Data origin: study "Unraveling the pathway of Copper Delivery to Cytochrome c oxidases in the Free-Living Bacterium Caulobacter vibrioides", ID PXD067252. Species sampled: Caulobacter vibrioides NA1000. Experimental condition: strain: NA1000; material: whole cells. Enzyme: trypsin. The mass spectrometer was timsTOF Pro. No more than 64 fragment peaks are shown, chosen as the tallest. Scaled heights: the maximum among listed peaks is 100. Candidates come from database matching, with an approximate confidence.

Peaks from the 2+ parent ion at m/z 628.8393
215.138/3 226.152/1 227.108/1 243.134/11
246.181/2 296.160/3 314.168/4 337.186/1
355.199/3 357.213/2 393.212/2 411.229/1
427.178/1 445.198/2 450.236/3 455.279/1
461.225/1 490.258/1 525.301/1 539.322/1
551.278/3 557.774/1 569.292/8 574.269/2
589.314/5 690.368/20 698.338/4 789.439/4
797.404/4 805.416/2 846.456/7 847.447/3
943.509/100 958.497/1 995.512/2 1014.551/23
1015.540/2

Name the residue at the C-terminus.
Residue: lysine (K).

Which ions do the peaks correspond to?
y2 +VK 246.18
y4 +DE 490.26
y5 +V 589.31
y6 +T 690.37
y7 +V 789.44
y8 +G 846.46
y9 +P 943.51
y10 +A 1014.55
b2 +EL 243.13
b3 +A 314.17
b4 +P 411.23
y3-H2O 357.21
b3-H2O 296.16
b4-H2O 393.21
b5-H2O 450.24
a2 215.14
internal PGVT 355.20
internal PGVTVD 569.29

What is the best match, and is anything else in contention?
ELAPGVTVDEVK
Estimated probability: 99%
Other possibilities: none close

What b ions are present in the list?
b2, b3 and b4.